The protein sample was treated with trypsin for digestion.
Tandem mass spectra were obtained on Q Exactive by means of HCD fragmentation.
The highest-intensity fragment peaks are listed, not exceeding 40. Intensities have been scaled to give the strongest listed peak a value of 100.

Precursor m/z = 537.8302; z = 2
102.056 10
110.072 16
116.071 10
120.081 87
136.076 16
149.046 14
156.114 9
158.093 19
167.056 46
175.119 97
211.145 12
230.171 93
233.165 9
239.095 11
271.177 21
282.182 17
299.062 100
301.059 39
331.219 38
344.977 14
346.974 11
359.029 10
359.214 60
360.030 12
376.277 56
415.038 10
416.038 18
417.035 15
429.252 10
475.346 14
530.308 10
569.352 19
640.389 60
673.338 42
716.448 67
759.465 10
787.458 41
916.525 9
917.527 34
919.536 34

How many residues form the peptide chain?
Residue count: 7.

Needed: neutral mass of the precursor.
1073.646 Da, which is the difference m/z − 1.00728 multiplied by 2.

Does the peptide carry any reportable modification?
Yes. On the peptide: a TMT 6/10/11-plex tag on the N-terminus.

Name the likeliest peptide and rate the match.
1. [TMT6plex]-EPLAFIR	98%

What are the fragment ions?
102.056 (imm(E)) | 120.081 (imm(F)) | 158.093 (y1-NH3) | 175.119 (y1) | 211.145 (internal-PL) | 230.171 (whole tag) | 271.177 (y2-NH3) | 282.182 (internal-PLA) | 331.219 (a1) | 359.214 (b1) | 429.252 (internal-PLAF) | 569.352 (b3) | 640.389 (b4) | 716.448 (y6) | 759.465 (a5) | 787.458 (b5)

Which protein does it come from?
Synaptophysin like 2 (SYPL2, I3J2Q6), residues 22 to 28.

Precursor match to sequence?
The calculated value is m/z 537.8291, and the resulting error is +2.1 ppm.